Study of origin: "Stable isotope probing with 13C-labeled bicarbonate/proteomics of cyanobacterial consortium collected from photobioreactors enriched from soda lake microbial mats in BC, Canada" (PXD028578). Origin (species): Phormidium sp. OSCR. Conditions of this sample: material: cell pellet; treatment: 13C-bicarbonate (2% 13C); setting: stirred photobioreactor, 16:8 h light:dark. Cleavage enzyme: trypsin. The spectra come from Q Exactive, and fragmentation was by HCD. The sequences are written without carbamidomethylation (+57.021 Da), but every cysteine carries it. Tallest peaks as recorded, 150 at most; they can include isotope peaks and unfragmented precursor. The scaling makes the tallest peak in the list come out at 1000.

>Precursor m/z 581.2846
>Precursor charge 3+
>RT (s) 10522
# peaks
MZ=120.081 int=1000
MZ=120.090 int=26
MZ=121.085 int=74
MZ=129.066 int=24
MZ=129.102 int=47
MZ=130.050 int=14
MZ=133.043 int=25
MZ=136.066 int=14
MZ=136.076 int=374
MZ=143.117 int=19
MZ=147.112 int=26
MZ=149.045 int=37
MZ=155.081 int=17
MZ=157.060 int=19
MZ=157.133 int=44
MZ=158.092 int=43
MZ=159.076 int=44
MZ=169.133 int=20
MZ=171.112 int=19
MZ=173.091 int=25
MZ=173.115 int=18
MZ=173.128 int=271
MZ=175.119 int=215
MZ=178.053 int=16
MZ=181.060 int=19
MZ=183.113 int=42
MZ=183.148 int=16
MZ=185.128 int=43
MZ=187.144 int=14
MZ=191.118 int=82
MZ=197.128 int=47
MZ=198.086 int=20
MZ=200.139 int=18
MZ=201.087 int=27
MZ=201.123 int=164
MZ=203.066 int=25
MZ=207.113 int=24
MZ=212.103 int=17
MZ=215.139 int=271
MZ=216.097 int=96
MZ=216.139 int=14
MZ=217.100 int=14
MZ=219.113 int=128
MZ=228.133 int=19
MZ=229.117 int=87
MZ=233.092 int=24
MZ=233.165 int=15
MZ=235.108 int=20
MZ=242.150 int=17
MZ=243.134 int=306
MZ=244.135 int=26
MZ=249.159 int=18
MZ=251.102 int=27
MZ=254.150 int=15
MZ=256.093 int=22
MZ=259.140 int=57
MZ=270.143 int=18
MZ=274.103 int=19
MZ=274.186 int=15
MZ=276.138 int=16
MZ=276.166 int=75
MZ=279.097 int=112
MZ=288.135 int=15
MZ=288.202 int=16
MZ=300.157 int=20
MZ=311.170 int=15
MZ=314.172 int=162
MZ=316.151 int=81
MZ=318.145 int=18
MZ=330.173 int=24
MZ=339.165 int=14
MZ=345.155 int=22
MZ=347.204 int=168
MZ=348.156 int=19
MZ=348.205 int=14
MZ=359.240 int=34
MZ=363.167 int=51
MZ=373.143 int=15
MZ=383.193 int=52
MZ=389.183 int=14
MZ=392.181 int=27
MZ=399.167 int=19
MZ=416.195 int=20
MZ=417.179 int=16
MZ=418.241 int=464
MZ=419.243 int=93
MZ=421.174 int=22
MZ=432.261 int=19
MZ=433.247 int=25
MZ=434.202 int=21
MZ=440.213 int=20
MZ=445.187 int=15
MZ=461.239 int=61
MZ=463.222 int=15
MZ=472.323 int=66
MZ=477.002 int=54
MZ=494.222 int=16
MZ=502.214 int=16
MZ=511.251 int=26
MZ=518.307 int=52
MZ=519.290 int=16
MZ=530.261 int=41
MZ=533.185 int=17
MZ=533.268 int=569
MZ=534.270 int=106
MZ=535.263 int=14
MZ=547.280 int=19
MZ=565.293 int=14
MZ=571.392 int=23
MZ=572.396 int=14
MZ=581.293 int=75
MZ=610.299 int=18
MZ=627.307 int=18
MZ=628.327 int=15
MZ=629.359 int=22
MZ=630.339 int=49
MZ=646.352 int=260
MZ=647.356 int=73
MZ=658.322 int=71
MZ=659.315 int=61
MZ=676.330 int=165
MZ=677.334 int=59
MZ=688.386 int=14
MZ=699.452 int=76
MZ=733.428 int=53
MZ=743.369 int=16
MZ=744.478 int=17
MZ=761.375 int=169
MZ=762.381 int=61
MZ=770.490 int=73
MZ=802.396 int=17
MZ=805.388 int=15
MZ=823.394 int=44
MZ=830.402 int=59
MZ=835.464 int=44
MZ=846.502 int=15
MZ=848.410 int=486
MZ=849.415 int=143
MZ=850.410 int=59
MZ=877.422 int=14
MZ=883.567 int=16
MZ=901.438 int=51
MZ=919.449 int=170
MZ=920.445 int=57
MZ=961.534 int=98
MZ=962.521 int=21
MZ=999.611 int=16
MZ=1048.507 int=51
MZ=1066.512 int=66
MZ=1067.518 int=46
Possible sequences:
  LEAFSQFASDLDAATR (prob. 99%)
Modified residues: none
Molecular formula: C76H116N20O27
Matched intensity: 70%
Backbone bonds with an ion: 13 of 15
Neutral mass: 1740.832 Da
What each peak is:
Imm-F	120.081
y5	533.268
y8	848.410
y4	418.241
b2	243.134
a2	215.139
y6	646.352
y1	175.119
y9	919.449
y7	761.375
y3	347.204
b6	676.330
internal-DL-CO	201.123
b3	314.172
y8+i	849.415
internal-AF	219.113
y5+i	534.270
internal-SQ	216.097
y4+i	419.243
internal-DL	229.117
internal-AF-CO	191.118
internal-SDL	316.151
y2	276.166
Imm-F+i	121.085
y6+i	647.356
b6-H2O	658.322
y10	1066.512
y7+i	762.381
b4	461.239
y8-H2O	830.402
b6+i	677.334
y2-NH3	259.140
y9+i	920.445
y10-H2O	1048.507
y9-H2O	901.438
internal-FSQ	363.167
y10+i	1067.518
b7	823.394
internal-AS	159.076
y1-NH3	158.092
b5-H2O	530.261
internal-EA	201.087
b2+i	244.135
internal-AT	173.091
internal-SD	203.066
a4	433.247
internal-FS-CO	207.113
internal-ASD-H2O	256.093
internal-FSQ-H2O	345.155
internal-FASD	421.174
internal-AFSQ	434.202
internal-LDA	300.157
internal-FS	235.108
internal-SQ-H2O	198.086
y8-NH3²⁺	416.195
internal-ASD	274.103
internal-EAF	348.156
internal-AT-H2O	155.081
y7-H2O	743.369
b7-H2O	805.388
internal-SQ+i	217.100
y3+i	348.205